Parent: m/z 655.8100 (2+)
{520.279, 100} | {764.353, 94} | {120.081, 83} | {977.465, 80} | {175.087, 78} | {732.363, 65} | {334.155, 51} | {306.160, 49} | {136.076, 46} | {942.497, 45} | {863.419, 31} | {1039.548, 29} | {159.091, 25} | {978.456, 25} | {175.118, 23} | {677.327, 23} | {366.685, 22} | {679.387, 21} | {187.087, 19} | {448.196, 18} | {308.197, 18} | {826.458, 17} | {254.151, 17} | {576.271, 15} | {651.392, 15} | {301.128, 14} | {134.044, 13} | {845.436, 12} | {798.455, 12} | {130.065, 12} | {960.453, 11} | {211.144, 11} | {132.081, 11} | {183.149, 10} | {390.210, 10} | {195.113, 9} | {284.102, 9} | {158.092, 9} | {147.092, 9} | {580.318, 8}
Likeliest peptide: FWNVSTGENTR (99%)
Modified residues: none
Elemental formula: C57H83N17O19
Theoretical neutral mass: 1309.6051 Da
Matched intensity: 45%
Cleavages seen: 7 of 10
Order not fixed by the main ion series: F1-W2, G7-E8, N9-T10
Matched peaks: 764.353 y7 | 120.081 imm. F | 977.465 y9 | 334.155 b2 | 306.160 a2 | 863.419 y8 | 159.091 imm. W | 175.118 y1 | 677.327 y6 | 448.196 b3 | 576.271 y5 | 301.128 int WN | 390.210 y3 | 158.092 y1-NH3

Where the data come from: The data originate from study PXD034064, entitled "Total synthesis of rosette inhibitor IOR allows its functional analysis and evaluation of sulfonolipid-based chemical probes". Proteolytic enzyme: trypsin.